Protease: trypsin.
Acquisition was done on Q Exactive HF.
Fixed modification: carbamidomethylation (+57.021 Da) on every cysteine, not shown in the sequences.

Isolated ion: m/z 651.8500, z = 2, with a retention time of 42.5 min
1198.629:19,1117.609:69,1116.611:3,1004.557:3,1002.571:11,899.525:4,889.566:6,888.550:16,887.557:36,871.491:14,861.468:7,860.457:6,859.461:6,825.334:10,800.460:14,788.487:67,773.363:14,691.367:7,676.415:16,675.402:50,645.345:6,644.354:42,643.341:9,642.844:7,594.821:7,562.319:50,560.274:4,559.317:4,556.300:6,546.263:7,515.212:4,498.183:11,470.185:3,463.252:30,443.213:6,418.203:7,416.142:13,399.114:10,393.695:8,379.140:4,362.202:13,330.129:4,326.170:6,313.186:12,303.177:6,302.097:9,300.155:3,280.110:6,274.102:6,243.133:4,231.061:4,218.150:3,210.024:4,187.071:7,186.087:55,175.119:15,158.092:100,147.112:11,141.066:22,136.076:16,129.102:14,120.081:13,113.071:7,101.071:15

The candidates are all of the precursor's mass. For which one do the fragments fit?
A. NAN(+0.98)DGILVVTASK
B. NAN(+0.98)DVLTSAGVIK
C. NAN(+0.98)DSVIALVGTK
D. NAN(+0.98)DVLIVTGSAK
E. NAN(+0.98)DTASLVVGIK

Answer D: NAN(+0.98)DVLIVTGSAK.

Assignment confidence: near certain
Matched peaks: 158.092 a_2, 1117.609 y_11, 788.487 y_8, 186.087 b_2, 675.402 y_7, 562.319 y_6, 887.557 y_9, 463.252 y_5, 129.102 y_1-H2O, 416.142 b_4, 362.202 y_4, 498.183 b_5-NH3, 1002.571 y_10, 147.112 y_1, 399.114 b_4-NH3, 643.341 parent-NH3(2+), 302.097 AN(+0.98)D internal, 594.821 y_12(2+), 642.844 parent-H2O(2+), 187.071 AN(+0.98) internal, 443.213 N(+0.98)DVL internal, 330.129 N(+0.98)DV internal, 515.212 b_5, 231.061 N(+0.98)D internal, 218.150 y_2